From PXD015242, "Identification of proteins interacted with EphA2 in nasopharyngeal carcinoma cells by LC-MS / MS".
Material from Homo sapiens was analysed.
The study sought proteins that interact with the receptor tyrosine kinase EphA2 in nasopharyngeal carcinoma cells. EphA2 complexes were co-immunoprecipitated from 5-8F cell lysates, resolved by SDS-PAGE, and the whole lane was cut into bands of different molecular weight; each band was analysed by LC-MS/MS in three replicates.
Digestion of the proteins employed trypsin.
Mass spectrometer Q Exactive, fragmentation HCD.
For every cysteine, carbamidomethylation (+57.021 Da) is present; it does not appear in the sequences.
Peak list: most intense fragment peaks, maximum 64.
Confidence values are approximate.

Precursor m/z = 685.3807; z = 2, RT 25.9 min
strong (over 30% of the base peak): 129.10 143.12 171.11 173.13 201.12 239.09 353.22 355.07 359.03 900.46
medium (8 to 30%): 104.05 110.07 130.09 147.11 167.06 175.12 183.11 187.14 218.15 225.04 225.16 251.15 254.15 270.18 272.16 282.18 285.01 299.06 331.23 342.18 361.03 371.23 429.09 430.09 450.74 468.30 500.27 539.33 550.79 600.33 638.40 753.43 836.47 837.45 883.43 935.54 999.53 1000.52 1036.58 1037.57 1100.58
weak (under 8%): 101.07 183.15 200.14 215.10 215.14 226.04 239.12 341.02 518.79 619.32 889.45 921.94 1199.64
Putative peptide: VAVTVM[Oxidation]DVAHLAK (high, 99%)
Formula: C60H104N16O18S
Monoisotopic mass: 1368.7435 Da
Mass error: +2.4 ppm
Cleavages seen: 11 of 12
From protein: RRP12-like protein (RRP12, Q5JTH9)
Organism: Homo sapiens
Residues whose order the peaks leave open: V1-A2
Ions assigned: 104.05: imm M, 110.07: imm H, 129.10: y_1-18, 130.09: y_1-17, 143.12: a_2, 147.11: y_1, 171.11: b_2, 200.14: y_2-18, 201.12: y_2-17, 215.10: internal DV, 218.15: y_2, 251.15: internal HL, 254.15: internal AVT-18, 270.18: b_3, 272.16: internal AVT, 331.23: y_3, 353.22: b_4-18, 371.23: b_4, 450.74: y_8^2+, 468.30: y_4, 500.27: y_9^2+, 518.79: y_10-64^2+, 539.33: y_5, 550.79: y_10^2+, 600.33: y_11^2+, 638.40: y_6, 753.43: y_7, 836.47: y_8-64, 883.43: y_8-17, 900.46: y_8, 935.54: y_9-64, 999.53: y_9, 1036.58: y_10-64, 1100.58: y_10, 1199.64: y_11